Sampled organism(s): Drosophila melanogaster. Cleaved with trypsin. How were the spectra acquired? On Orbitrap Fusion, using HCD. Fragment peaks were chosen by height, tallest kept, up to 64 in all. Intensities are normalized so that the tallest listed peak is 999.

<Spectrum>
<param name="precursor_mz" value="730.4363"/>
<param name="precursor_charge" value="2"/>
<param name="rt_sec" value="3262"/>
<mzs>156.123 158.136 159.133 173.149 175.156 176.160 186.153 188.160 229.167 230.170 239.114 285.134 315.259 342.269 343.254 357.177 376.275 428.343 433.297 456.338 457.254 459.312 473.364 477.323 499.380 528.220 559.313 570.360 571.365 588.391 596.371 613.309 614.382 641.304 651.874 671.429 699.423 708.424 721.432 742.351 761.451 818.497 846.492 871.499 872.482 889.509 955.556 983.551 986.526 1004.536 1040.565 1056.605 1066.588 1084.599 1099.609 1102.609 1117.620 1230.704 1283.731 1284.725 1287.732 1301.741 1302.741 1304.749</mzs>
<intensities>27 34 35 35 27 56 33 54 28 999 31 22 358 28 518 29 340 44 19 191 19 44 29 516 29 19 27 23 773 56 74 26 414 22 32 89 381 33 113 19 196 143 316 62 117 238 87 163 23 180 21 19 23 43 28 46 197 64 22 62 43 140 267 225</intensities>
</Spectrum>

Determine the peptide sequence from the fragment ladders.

Precursor record: m/z 730.4363 | charge 2+ | neutral mass 1458.858 Da.

y ladder from the C-terminus, baseline water + proton = 19.018:
y1 376.275: +357.257 = K(+229.16)
y2 477.323: +101.048 = T
y3 614.382: +137.059 = H
y4 761.451: +147.069 = F
y5 889.509: +128.058 = Q
y6 1004.536: +115.027 = D
y7 1117.620: +113.084 = L/I
From the last y ion to the intact peptide (MH+): 342.25 = L/I with the terminal +229.16

Starting from a proton (1.007), the b series reads from the N-terminus:
b1 343.254: +342.247 = L/I with the terminal +229.16
b2 456.338: +113.084 = L/I
b3 571.365: +115.027 = D
b4 699.423: +128.058 = Q
b5 846.492: +147.069 = F
b6 983.551: +137.059 = H
b7 1084.599: +101.048 = T
Remaining mass between the last b ion and MH+ - H2O: 357.26 = K(+229.16)

The peptide matched here is (tmt)-IIDQFHTK(tmt); its mass is calculated as 1458.860 Da. The mass differences alone cannot distinguish L from I.

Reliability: near certain, 99%
Peak assignments: 230.170 is intact tag, 239.114 is internal HT, 285.134 is internal FH, 315.259 is a1, 343.254 is b1, 357.177 is internal IDQ, 376.275 is y1, 428.343 is a2, 456.338 is b2, 459.312 is y2-H2O, 477.323 is y2, 528.220 is internal DQFH, 559.313 is y7²⁺, 571.365 is b3, 596.371 is y3-H2O, 614.382 is y3, 671.429 is a4, 699.423 is b4, 721.432 is precursor-H2O²⁺, 761.451 is y4, 818.497 is a5, 846.492 is b5, 871.499 is y5-H2O, 872.482 is y5-NH3, 889.509 is y5, 955.556 is a6, 983.551 is b6, 986.526 is y6-H2O, 1004.536 is y6, 1056.605 is a7, 1066.588 is b7-H2O, 1084.599 is b7, 1099.609 is y7-H2O, 1117.620 is y7